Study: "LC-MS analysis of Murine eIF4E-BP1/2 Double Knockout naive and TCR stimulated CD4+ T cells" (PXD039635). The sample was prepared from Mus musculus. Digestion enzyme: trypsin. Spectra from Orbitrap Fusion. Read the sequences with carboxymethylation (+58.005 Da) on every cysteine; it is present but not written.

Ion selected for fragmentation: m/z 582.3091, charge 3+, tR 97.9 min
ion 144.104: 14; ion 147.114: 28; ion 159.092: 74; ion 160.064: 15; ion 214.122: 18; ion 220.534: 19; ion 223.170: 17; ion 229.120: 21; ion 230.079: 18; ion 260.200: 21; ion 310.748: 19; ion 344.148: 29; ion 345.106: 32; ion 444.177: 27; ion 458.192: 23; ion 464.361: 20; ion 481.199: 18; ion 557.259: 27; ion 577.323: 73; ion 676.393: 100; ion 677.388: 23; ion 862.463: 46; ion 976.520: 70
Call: VNDDIIVNWVN(deam)TTLK
Estimated confidence: probable, 95%
Modifications: deamidation on N11 | Formula: C78H125N19O26 | Monoisotopic mass: 1743.9043 Da | Intensity explained: 81% | Bonds covered: 9 of 14 | Protein: Plastin-2 (Lcp1, Q61233) | Protein positions: 516-530 | Taxon: Mus musculus
Peaks accounted for:
147.114	y1
159.092	immonium W
214.122	b2
229.120	int(DI)
230.079	int(ND)
260.200	y2
344.148	int(DDI)
345.106	int(NDD)
444.177	b4
458.192	int(NDDI)
557.259	b5
577.323	y5
676.393	y6
862.463	y7
976.520	y8